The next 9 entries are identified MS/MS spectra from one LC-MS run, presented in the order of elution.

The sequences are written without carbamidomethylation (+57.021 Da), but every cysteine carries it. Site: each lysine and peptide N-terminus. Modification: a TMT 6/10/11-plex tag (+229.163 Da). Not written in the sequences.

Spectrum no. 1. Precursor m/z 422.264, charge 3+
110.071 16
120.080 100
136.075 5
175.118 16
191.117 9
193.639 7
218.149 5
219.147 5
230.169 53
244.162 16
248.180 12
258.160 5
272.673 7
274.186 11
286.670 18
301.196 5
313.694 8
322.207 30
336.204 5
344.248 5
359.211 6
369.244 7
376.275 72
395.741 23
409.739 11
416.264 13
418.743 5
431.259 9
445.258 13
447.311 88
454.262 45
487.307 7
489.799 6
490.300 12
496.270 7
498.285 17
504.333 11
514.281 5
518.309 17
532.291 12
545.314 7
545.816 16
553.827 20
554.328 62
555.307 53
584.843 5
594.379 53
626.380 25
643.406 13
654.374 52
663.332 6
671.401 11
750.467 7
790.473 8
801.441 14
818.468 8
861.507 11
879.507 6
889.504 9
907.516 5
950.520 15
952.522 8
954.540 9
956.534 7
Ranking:
1) REGVFAK (confidence 99%)
Fragment ions:
120.080	imm(F)
447.311	y(2)
376.275	y(1)
554.328	b(3)-H2O
230.169	whole tag
594.379	y(3)
555.307	b(3)-NH3
654.374	b(4)-NH3
286.670	b(3)++
498.285	b(2)-NH3
801.441	b(5)-NH3
643.406	a(4)
445.258	b(6)++
409.739	b(5)++
671.401	b(4)
861.507	y(6)-H2O
889.504	b(6)
790.473	a(5)
818.468	b(5)
193.639	b(1)++
750.467	y(5)
879.507	y(6)
258.160	b(2)++
336.204	b(4)++

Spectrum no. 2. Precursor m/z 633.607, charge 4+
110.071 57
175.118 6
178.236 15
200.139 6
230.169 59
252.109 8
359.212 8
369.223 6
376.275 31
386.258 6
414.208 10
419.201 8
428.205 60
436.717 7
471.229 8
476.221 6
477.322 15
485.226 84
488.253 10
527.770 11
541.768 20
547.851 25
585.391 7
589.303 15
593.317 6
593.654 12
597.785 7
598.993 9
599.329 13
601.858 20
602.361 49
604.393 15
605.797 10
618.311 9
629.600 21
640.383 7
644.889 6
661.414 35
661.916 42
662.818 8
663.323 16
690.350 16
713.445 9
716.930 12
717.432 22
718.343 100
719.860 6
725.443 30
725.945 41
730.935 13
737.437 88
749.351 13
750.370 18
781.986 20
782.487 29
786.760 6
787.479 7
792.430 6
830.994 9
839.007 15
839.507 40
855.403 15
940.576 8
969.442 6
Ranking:
1) EETEHNLQNLKPYTK (confidence 99%)
Fragment ions:
718.343	b(4)
737.437	y(4)
485.226	b(6)++
428.205	b(5)++
230.169	whole tag
110.071	imm(H)
661.916	y(7)++ isotope
725.945	y(8)++ isotope
661.414	y(7)++
376.275	y(1)
725.443	y(8)++
782.487	y(9)++ isotope
547.851	y(5)++
541.768	b(7)++
781.986	y(9)++
690.350	a(4)
839.007	y(10)++
589.303	b(3)
477.322	y(2)
604.393	y(6)++
855.403	b(5)
599.329	b(11)+++ isotope
716.930	y(8)-NH3++
605.797	b(8)++
488.253	b(2)
598.993	b(11)+++
713.445	internal-QNLK
662.818	b(9)++
419.201	b(5)-H2O++
252.109	internal-HN
359.212	b(1)
640.383	y(3)
585.391	internal-NLK
476.221	b(6)-H2O++
969.442	b(6)
369.223	y(4)++

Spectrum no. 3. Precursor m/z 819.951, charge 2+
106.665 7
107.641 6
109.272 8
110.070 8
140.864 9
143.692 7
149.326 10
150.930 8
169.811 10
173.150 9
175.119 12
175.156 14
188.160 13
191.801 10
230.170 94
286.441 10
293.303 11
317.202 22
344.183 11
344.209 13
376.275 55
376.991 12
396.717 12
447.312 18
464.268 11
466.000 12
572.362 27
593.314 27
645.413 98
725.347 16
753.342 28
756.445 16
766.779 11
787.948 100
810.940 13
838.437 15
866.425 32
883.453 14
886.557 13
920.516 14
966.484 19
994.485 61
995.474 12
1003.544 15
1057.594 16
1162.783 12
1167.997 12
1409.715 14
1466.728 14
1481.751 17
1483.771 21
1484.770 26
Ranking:
1) SFECLQPTAK (confidence 99%)
Fragment ions:
645.413	y(4)
230.170	whole tag
994.485	b(6)
376.275	y(1)
866.425	b(5)
753.342	b(4)
593.314	b(3)
317.202	b(1)
966.484	a(6)
447.312	y(2)
756.445	y(5)-NH3
725.347	a(4)
838.437	a(5)
810.940	prec-H2O++
886.557	y(6)
464.268	b(2)

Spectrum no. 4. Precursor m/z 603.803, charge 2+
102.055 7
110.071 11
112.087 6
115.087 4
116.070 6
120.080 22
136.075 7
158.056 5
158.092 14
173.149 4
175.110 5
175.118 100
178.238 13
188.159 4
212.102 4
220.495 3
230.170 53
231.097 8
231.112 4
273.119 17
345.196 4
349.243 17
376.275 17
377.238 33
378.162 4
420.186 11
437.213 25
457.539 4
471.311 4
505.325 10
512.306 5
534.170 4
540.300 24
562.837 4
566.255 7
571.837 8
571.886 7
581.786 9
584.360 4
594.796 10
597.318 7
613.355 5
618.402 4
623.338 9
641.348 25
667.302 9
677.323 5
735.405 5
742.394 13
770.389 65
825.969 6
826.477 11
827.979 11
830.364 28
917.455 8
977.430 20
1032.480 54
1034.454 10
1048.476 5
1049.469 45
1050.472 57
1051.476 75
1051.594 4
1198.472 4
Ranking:
1) FYTEFDR (confidence 99%)
Fragment ions:
175.118	y(1)
770.389	b(4)
1032.480	b(6)
230.170	whole tag
377.238	b(1)
830.364	y(6)
641.348	b(3)
437.213	y(3)
540.300	b(2)
120.080	imm(F)
273.119	y(2)-NH3
349.243	a(1)
158.092	y(1)-NH3
742.394	a(4)
420.186	y(3)-NH3
594.796	prec-H2O++
667.302	y(5)
623.338	b(3)-H2O
917.455	b(5)
231.097	internal-TE
136.075	imm(Y)
566.255	y(4)
102.055	imm(E)
112.087	imm(R-NH3)
512.306	a(2)
613.355	a(3)
378.162	internal-TEF

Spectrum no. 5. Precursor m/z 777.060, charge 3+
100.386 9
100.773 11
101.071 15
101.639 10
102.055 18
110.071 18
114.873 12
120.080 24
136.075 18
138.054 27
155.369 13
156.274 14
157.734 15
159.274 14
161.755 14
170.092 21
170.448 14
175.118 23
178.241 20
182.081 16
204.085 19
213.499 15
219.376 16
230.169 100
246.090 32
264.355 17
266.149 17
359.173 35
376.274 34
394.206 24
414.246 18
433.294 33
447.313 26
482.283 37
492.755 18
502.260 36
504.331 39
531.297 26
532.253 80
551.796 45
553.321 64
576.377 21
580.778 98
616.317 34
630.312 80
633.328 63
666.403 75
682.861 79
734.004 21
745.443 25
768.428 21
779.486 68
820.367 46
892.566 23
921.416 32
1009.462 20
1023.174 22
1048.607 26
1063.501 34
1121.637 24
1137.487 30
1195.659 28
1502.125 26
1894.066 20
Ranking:
1) TAECETSEADNILLAGHLR (confidence 99%)
Fragment ions:
230.169	whole tag
666.403	y(6)
779.486	y(7)
553.321	y(5)
820.367	b(5)
482.283	y(4)
921.416	b(6)
1137.487	b(8)
531.297	b(3)
1121.637	y(10)
892.566	y(8)
175.118	y(1)
110.071	imm(H)
102.055	imm(E)

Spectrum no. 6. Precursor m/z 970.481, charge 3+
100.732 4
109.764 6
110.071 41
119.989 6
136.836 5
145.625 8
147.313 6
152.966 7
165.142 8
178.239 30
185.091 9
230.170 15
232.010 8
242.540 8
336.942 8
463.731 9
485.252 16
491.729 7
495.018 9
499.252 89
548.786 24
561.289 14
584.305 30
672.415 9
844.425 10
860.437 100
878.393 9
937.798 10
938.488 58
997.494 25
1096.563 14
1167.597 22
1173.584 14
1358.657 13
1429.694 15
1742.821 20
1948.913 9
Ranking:
1) MAEIGEHVAPSEAANSLEQAQAAAER (confidence 90%)
Fragment ions:
860.437	b(6)
499.252	b(7)++
110.071	imm(H)
584.305	b(9)++
997.494	b(7)
548.786	b(8)++
1167.597	b(9)
1742.821	y(17)
1429.694	y(14)
230.170	whole tag
1096.563	b(8)
561.289	b(3)
1173.584	y(11)
1358.657	y(13)
844.425	y(8)
185.091	internal-PS

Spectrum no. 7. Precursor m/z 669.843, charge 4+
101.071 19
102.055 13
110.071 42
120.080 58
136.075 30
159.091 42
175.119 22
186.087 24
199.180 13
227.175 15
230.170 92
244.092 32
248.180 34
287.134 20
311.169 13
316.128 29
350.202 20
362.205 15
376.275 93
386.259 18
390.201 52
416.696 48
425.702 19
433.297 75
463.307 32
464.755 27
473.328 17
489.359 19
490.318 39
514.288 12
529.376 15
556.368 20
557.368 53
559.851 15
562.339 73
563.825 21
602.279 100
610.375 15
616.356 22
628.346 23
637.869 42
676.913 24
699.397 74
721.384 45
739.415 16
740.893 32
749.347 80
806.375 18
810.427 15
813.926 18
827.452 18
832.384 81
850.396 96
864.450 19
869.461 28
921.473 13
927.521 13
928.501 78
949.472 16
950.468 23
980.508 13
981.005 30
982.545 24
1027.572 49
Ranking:
1) CPDFTVTGQWEVVTQHEGK (confidence 99%)
Fragment ions:
602.279	b(3)
850.396	b(5)
376.275	y(1)
230.170	whole tag
832.384	b(5)-H2O
749.347	b(4)
928.501	y(6)
433.297	y(2)
699.397	y(4)
562.339	y(3)
120.080	imm(F)
390.201	b(1)
1027.572	y(7)
721.384	y(10)++
159.091	imm(W)
110.071	imm(H)
316.128	internal-WE
464.755	y(6)++
186.087	internal-GQ
628.346	y(9)++
563.825	y(8)++
287.134	internal-TGQ
350.202	y(4)++
101.071	imm(Q)
864.450	y(13)++
827.452	y(5)
813.926	y(12)++
949.472	b(6)
362.205	a(1)
810.427	y(5)-NH3
921.473	a(6)
102.055	imm(E)
514.288	y(7)++

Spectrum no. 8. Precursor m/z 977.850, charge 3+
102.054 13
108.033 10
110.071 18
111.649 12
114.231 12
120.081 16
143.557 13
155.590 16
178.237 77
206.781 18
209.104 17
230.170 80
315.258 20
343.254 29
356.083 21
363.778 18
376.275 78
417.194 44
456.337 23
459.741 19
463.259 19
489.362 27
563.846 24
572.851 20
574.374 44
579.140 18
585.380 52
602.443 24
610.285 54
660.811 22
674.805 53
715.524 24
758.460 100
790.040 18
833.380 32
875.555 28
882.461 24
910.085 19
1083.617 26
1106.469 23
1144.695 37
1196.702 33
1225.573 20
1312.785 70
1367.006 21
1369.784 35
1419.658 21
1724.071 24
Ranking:
1) HM[+15.9949]GFDISEGEVTAPAPATCLILK (confidence 90%)
Fragment ions:
230.170	whole tag
376.275	y(1)
1312.785	y(10)
610.285	b(9)++
674.805	b(10)++
417.194	b(5)++
1144.695	y(8)
833.380	b(5)
875.555	y(5)
489.362	y(2)
882.461	b(6)-CH4SO
563.846	y(8)-H2O++
715.524	y(4)
602.443	y(3)
572.851	y(8)++
110.071	imm(H)
120.081	imm(F)
102.054	imm(E)

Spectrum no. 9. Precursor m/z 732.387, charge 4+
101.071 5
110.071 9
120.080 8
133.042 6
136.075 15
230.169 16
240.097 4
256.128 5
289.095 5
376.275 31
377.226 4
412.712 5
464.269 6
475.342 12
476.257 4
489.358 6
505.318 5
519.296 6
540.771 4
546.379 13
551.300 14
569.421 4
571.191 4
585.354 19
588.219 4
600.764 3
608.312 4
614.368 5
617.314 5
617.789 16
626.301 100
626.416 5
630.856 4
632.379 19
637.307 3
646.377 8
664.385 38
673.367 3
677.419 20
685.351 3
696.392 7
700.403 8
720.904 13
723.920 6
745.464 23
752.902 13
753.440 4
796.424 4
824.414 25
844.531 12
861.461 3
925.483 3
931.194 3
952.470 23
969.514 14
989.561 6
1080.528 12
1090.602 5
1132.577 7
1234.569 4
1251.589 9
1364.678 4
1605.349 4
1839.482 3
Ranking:
1) TSTLIVYGDQDPM[+15.9949]GLTSFEHLK (confidence 99%)
Fragment ions:
376.275	y(1)
745.464	b(5)
632.379	b(4)
230.169	whole tag
136.075	imm(Y)
752.902	y(11)++
720.904	y(11)-CH4SO++
844.531	b(6)
110.071	imm(H)
120.080	imm(F)
489.358	y(2)
519.296	b(3)
989.561	y(6)
101.071	imm(Q)
1090.602	y(7)
614.368	b(4)-H2O
626.416	y(3)
630.856	y(9)++
Probable second peptide in the scan: NLQPASEYTATLMAVK (3+, m/z 732.41): y(2) 475.342, y(3) 546.379, b(3) 585.354, y(4) 677.419, b(5) 753.440, b(7) 969.514, b(8) 1132.577

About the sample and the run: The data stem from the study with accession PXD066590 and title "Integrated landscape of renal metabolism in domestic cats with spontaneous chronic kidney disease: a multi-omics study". Material from Felis catus was analysed. Experimental condition: material: kidney cortex. Peptides were generated by digestion with trypsin. Data acquired on Orbitrap Fusion Lumos.